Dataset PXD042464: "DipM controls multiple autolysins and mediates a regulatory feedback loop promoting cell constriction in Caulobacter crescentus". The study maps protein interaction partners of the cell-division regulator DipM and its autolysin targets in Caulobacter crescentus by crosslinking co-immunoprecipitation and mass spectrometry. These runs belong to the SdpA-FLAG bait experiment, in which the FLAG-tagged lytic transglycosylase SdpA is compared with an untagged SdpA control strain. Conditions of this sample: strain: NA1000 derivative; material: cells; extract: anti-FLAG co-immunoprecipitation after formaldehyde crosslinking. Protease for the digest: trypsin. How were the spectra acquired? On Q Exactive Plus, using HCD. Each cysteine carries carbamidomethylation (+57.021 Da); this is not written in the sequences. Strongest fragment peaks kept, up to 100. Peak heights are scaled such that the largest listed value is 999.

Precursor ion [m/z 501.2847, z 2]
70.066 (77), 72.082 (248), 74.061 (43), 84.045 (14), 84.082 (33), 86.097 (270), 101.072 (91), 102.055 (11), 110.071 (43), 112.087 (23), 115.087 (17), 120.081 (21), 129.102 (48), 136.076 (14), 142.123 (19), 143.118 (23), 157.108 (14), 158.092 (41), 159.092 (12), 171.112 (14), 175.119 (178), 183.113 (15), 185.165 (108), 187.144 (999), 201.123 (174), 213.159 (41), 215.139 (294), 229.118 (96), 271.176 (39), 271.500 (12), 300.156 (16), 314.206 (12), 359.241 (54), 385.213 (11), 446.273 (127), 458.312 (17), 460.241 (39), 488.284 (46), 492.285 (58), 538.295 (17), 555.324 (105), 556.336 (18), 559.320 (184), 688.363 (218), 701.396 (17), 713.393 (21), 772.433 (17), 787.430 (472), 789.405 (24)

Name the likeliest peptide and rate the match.
1) TIVEAEALR | 0.99

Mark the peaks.
72.082: Imm-V
74.061: a1
84.045: Imm-E-H2O
86.097: Imm-L/I
102.055: Imm-E
112.087: Imm-R-NH3
157.108: y1-H2O
158.092: y1-NH3
175.119: y1
185.165: IV-CO internal
187.144: a2
201.123: VE-CO internal
213.159: IV internal
215.139: b2
229.118: VE internal
271.176: y2-NH3
300.156: VEA internal
314.206: b3
359.241: y3
385.213: y7-H2O²⁺
488.284: y4
492.285: prec-H2O²⁺
559.320: y5
688.363: y6
787.430: y7

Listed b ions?
b2 and b3.

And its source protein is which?
Glutamate synthase [NADPH] large chain (gltB, A0A0H3CDU5), residues 120 to 128.

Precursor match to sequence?
Using the theoretical m/z of 501.2849, one obtains an error of -0.5 ppm.